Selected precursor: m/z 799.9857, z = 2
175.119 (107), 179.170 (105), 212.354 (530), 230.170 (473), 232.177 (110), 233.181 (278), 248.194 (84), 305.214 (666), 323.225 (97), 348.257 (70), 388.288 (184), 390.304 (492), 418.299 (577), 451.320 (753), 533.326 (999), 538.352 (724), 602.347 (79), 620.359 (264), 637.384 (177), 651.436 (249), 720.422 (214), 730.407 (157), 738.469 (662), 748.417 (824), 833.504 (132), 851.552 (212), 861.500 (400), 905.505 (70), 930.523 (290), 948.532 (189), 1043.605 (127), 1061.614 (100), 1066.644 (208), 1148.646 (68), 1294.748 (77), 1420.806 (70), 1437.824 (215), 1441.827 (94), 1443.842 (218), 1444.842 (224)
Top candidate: [+304.2071]-LDSQISLSK[+304.2071]
Estimated confidence: 99%
Modifications: a TMTpro tag on the N-terminus and a TMTpro tag on K9; Molecular formula: C58[13C]14H125N13[15N]4O22; Calculated monoisotopic mass: 1597.9536 Da; Precursor error: +2.0 ppm; Intensity explained: 72%; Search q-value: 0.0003; Source protein: LysM and putative peptidoglycan-binding domain-containing protein 1 (Lysmd1, Q5HZA4); Protein positions: 161-169; Protein's organism: Rattus norvegicus; Residues the ladder does not order: none
Fragment assignments:
175.119 107 none
179.170 105 none
212.354 530 none
230.170 473 none
232.177 110 none
233.181 278 none
248.194 84 none
305.214 666 tag ion
323.225 97 none
348.257 70 none
388.288 184 none
390.304 492 a1
418.299 577 b1
451.320 753 y1
533.326 999 b2
538.352 724 y2
602.347 79 b3-H2O
620.359 264 b3
637.384 177 none
651.436 249 y3
720.422 214 a4
730.407 157 b4-H2O
738.469 662 y4
748.417 824 b4
833.504 132 a5
851.552 212 y5
861.500 400 b5
905.505 70 none
930.523 290 b6-H2O
948.532 189 b6
1043.605 127 b7-H2O
1061.614 100 b7
1066.644 208 y7
1148.646 68 b8
1294.748 77 none
1420.806 70 none
1437.824 215 none
1441.827 94 none
1443.842 218 none
1444.842 224 none

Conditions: The sample was obtained from Rattus norvegicus. Recorded for this sample: material: whole brain. The protease here was trypsin. Precursors were fragmented using HCD; instrument: Orbitrap Fusion.